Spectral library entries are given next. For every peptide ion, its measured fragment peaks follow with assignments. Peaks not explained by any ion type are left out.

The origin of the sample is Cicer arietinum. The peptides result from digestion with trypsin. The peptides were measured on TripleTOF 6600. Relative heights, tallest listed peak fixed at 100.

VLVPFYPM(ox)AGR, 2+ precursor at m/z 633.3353
136.074	40	imm Y
213.161	100	b2
483.270	30	y5-CH4SO
547.267	40	y5
710.341	30	y6
857.391	22	y7
954.452	30	y8
Assignment confidence: 0.90

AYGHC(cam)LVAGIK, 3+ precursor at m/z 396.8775
130.086	9	y1-NH3
136.074	43	imm Y
147.110	6	y1
167.094	12	GH-CO internal
195.085	21	GH internal
207.113	52	a2
235.109	9	b2
317.222	9	y3
388.255	43	y4
449.249	12	y8 2+
487.325	21	y5
600.401	11	y6
702.299	12	b6
760.440	52	y7
954.516	100	y9
1117.575	43	y10
1188.618	36	parent
Assignment confidence: 0.99

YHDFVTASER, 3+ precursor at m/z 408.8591
110.069	8	imm H
120.081	11	imm F
175.120	11	y1
231.616	8	y4 2+
273.139	15	a2
301.130	30	b2
391.195	94	y3
402.852	11	parent-H2O 3+
416.153	35	b3
462.229	100	y4
535.234	15	a4
563.219	53	b4
563.281	80	y5
634.299	11	a5
644.290	8	b5-H2O
662.296	56	b5
745.332	23	b6-H2O
Assignment confidence: 0.99